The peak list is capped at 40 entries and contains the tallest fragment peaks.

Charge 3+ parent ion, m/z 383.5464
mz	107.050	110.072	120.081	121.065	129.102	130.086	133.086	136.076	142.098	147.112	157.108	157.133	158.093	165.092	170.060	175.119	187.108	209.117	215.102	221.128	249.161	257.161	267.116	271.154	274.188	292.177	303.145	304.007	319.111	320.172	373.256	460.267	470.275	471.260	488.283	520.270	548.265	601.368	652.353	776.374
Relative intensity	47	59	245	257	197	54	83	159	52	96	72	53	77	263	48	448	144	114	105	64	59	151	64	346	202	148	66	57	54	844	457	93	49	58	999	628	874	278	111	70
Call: RYPMIDVVR [firm, 99%]
Mods: none | Elemental formula: C51H85N15O13S | Monoisotopic mass: 1147.6172 Da | Protein: DNA gyrase subunit B (gyrB, A0AAI8QI99) | Taxon: Helicobacter cinaedi | Order not fixed by the main ion series: R1-Y2
Identified fragments:
175.119,y1
274.188,y2
373.256,y3
488.283,y4
601.368,y5
320.172,b2
209.117,b3++
548.265,b4
776.374,b6
157.108,y1-H2O
158.093,y1-NH3
257.161,y2-NH3
470.275,y4-H2O
471.260,y4-NH3
303.145,b2-NH3
292.177,a2
520.270,a4
187.108,internal DV-CO
215.102,internal DV
136.076,imm(Y)

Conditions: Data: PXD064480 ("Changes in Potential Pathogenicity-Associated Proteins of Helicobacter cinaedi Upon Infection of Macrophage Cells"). The sample derives from Helicobacter cinaedi CCUG 18818 = ATCC BAA-847. Conditions of this sample: strain: ATCC BAA-847. Proteins were cut into peptides with trypsin. Mass spectrometer used: Q Exactive HF.